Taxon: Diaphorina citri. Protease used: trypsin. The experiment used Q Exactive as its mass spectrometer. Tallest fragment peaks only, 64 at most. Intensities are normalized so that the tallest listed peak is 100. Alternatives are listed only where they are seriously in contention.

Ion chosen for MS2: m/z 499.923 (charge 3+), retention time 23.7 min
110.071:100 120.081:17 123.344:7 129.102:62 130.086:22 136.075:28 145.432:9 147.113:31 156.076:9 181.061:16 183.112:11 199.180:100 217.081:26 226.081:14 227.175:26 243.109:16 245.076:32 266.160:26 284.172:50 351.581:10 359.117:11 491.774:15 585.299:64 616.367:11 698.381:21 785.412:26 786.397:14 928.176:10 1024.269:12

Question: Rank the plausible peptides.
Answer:
- LLDENQSISDVHK 99%

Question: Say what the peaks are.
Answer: 110.071 immonium H, 129.102 y1-H2O, 130.086 y1-NH3, 147.113 y1, 199.180 a2, 217.081 internal DE-CO, 227.175 b2, 243.109 internal NQ, 245.076 internal DE, 266.160 y2-H2O, 284.172 y2, 698.381 y6, 785.412 y7

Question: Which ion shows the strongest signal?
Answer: The signal at m/z 199.180 corresponds to a2, namely the first 2 residues (LL), charge 1+, minus CO.

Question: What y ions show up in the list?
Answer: y1, y2, y6 and y7.